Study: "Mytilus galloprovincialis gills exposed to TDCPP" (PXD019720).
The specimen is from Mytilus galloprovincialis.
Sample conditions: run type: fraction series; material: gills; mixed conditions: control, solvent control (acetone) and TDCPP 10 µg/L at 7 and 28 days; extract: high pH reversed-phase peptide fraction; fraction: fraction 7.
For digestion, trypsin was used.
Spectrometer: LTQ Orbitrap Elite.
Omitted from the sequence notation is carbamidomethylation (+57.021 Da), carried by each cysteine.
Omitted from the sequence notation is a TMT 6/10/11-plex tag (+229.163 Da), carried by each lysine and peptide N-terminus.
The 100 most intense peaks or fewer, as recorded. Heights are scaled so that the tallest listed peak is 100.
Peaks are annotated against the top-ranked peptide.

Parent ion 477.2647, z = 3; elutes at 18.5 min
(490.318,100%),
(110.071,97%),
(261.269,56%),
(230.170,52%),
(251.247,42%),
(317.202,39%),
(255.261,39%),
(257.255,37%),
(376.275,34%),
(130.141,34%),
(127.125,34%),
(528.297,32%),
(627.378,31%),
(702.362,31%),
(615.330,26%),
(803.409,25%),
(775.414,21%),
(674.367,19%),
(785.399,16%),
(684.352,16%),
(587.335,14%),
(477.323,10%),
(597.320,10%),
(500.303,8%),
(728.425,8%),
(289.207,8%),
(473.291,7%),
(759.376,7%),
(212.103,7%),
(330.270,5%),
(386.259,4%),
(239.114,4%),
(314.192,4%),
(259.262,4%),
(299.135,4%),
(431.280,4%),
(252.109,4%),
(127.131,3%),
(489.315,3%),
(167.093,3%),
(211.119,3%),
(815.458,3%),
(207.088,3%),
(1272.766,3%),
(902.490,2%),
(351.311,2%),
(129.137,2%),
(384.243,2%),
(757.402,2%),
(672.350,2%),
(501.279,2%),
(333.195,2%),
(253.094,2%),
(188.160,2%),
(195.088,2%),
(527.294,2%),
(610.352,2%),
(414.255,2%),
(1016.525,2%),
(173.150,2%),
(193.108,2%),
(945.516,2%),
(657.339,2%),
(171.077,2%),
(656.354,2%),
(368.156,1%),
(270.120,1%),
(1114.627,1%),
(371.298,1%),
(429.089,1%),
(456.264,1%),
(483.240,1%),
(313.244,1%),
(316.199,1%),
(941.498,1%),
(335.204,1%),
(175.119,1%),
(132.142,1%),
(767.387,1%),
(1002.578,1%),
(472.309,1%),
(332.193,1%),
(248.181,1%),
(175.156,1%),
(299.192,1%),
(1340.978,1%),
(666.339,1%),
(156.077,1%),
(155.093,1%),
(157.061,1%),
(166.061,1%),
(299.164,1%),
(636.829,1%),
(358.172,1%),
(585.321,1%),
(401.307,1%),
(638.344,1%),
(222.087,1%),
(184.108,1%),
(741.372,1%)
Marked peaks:
110.07 immonium H
127.13 reporter
127.13 reporter
129.14 reporter
130.14 reporter
184.11 int(PN-CO)
211.12 int(TH-CO)
212.10 int(PN)
230.17 intact tag
239.11 int(TH)
252.11 int(HN)
289.21 a_1
299.14 int(PNS)
314.19 y_3++
317.20 b_1
376.28 y_1
386.26 a_2
414.26 b_2
472.31 y_2-H2O
473.29 y_2-NH3
490.32 y_2
500.30 a_3
528.30 b_3
587.34 a_4
597.32 b_4-H2O
610.35 y_3-NH3
615.33 b_4
627.38 y_3
674.37 a_5
684.35 b_5-H2O
702.36 b_5
728.43 y_4
775.41 a_6
785.40 b_6-H2O
803.41 b_6
815.46 y_5
902.49 y_6
1016.53 y_7
Ranked matches: {"SPNSSTHNK": "99%"}
Molecular formula: C54[13C]8H102N16[15N]2O20 | Mass error: -0.3 ppm | Share of listed intensity explained: 71% | Bonds covered: 8 of 8 | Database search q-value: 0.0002 | Source protein: Cytokine-like nuclear factor N-PAC (MGAL_10B076947, A0A8B6GPA0) | Protein positions: 59-67 | Protein's organism: Mytilus galloprovincialis